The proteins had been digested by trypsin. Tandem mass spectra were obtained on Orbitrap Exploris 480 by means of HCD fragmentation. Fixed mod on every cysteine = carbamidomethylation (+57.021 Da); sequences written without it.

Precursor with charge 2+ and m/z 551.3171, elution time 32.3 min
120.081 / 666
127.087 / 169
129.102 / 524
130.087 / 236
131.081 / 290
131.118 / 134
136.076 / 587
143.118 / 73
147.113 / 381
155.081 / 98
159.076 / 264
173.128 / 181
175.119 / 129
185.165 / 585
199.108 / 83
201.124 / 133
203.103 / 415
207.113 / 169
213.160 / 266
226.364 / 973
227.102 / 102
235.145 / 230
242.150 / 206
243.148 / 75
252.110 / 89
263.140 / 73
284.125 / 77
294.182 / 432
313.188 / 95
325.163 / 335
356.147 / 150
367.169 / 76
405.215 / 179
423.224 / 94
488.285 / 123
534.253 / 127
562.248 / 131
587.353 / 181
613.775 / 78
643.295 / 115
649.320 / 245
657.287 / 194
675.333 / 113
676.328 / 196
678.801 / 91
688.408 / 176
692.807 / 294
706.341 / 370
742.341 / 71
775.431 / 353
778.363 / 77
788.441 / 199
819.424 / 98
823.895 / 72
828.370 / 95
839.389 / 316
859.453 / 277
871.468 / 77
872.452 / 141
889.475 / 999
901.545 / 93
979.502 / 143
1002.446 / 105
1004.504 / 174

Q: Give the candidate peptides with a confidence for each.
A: VLNSTVELAR, 99%

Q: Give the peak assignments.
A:
m/z 889.48: y8
m/z 185.17: a2
m/z 294.18: y5^2+
m/z 775.43: y7
m/z 213.16: b2
m/z 587.35: y5
m/z 688.41: y6
m/z 872.45: y8-17
m/z 175.12: y1
m/z 488.29: y4
m/z 871.47: y8-18

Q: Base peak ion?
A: m/z: 889.475 | Ion: y8 | Description: the last 8 residues (NSTVELAR), charge 1+

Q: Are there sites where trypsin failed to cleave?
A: Count: 0.

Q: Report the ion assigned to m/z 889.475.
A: The ion y8 accounts for m/z 889.475: the last 8 residues (NSTVELAR), charge 1+.